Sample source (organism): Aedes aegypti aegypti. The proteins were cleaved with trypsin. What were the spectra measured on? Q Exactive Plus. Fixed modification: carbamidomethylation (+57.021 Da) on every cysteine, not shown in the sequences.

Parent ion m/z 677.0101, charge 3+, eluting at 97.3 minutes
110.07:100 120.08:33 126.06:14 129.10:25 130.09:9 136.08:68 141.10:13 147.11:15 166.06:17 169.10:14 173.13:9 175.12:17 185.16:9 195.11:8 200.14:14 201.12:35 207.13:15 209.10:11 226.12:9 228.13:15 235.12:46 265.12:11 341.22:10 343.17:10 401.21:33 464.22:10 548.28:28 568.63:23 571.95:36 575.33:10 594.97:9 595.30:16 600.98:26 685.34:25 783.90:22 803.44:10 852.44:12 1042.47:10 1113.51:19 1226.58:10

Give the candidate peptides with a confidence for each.
DIPHGGILIADNQHFPER [99%]

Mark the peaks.
y1 (175.12); y3 (401.21); y4 (548.28); y5 (685.34); y5^2 (343.17); y7^2 (464.22); y8 (1042.47); y9 (1113.51); y10 (1226.58); y14^2 (783.90); y15^2 (852.44); y15^3 (568.63); y16^3 (600.98); b8 (803.44); a2 (201.12); int PH-CO (207.13); int GGI (228.13); int PH (235.12); int GGIL (341.22); int PHGGIL (575.33); immonium H (110.07); immonium F (120.08)